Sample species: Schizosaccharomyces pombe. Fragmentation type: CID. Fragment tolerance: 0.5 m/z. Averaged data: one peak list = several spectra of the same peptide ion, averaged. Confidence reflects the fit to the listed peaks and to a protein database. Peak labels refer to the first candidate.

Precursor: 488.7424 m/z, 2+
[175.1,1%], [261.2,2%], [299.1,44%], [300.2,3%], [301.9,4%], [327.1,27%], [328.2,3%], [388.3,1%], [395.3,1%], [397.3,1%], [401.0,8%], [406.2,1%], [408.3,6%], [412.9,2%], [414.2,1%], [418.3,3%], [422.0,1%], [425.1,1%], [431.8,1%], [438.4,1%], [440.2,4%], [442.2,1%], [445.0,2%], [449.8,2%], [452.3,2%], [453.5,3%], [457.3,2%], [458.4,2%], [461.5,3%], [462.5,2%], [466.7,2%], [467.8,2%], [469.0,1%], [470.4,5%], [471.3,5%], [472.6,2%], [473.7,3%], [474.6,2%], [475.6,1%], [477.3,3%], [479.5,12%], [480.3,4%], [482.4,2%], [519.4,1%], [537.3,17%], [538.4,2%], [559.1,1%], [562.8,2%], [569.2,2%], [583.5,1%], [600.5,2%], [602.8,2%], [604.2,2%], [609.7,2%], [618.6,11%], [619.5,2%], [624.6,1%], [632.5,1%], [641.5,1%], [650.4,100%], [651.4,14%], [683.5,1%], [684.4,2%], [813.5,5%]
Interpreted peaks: 299.1 a2, 327.1 b2, 408.3 y4, 440.2 b3, 479.5 prec-H2O++, 537.3 y5, 538.4 y5 isotope, 569.2 b4, 650.4 y6, 651.4 y6 isotope, 813.5 y7
Match: YYIEFGGK
Match confidence: high
PTMs: none
Theoretical neutral mass: 975.4702 Da
Explained intensity: 66%
Bonds covered: 4 of 7
From protein: Probable nucleoporin C890.06 (SPAC890.06, Q9URX8)
Location: 596-603
Taxon: Schizosaccharomyces pombe
Residues the ladder does not order: F5-K8